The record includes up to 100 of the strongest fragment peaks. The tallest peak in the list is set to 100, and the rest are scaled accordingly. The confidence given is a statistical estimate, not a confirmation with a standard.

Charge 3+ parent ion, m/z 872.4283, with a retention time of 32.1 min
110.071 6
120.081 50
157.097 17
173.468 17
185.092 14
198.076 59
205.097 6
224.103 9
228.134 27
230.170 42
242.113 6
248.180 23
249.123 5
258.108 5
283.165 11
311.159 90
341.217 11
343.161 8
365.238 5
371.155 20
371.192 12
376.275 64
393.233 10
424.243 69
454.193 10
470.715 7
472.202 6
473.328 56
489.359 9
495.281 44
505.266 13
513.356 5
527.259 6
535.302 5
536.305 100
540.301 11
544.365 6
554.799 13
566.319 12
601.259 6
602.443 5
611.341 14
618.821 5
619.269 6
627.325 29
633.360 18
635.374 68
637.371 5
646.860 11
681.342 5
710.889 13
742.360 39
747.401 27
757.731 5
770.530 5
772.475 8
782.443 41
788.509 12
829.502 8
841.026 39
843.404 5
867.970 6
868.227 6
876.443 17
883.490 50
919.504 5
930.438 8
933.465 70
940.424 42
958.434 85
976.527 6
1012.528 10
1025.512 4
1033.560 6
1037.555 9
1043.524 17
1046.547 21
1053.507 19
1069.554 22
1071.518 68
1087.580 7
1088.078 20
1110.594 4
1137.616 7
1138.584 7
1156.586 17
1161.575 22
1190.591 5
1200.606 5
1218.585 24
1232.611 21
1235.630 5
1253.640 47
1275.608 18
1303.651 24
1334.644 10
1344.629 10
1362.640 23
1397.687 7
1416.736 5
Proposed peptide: [TMT6plex]-YFSDESLFGSPSGETFVC[Carbamidomethyl]K[TMT6plex]
Estimated confidence: 0.99
Explained intensity: 50% | Backbone bonds with an ion: 16 of 18 | Species: Chaetomium thermophilum | Measured neutral mass: 2614.263 Da
Labelled peaks: imm(F) = 120.081 | int. SP-CO = 157.097 | int. SP = 185.092 | int. FG = 205.097 | int. GSP-H2O = 224.103 | intact tag = 230.170 | int. GSP = 242.113 | int. TF = 249.123 | a1 = 365.238 | int. PSGE = 371.155 | y1 = 376.275 | b1 = 393.233 | int. PSGET = 472.202 | y2 = 536.305 | b2 = 540.301 | int. PSGETF = 619.269 | y3 = 635.374 | b4 = 742.360 | y4 = 782.443 | y5 = 883.490 | a6 = 930.438 | b6-H2O = 940.424 | b6 = 958.434 | y6 = 1012.528 | a7 = 1043.524 | b7-H2O = 1053.507 | y7 = 1069.554 | b7 = 1071.518 | y8-H2O = 1138.584 | y8 = 1156.586 | a8 = 1190.591 | b8 = 1218.585 | y9-H2O = 1235.630 | y9 = 1253.640 | b9 = 1275.608 | a10 = 1334.644 | b10-H2O = 1344.629 | b10 = 1362.640 | y11 = 1397.687

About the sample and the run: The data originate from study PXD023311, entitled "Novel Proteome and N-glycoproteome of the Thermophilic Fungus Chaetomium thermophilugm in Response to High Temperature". Sample from Thermochaetoides thermophila. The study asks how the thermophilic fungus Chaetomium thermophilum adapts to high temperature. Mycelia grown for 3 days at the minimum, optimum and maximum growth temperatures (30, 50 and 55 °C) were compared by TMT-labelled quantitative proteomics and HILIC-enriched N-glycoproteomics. Enzyme used for proteolysis: trypsin. MS2 spectra: HCD, acquired on Q Exactive Plus.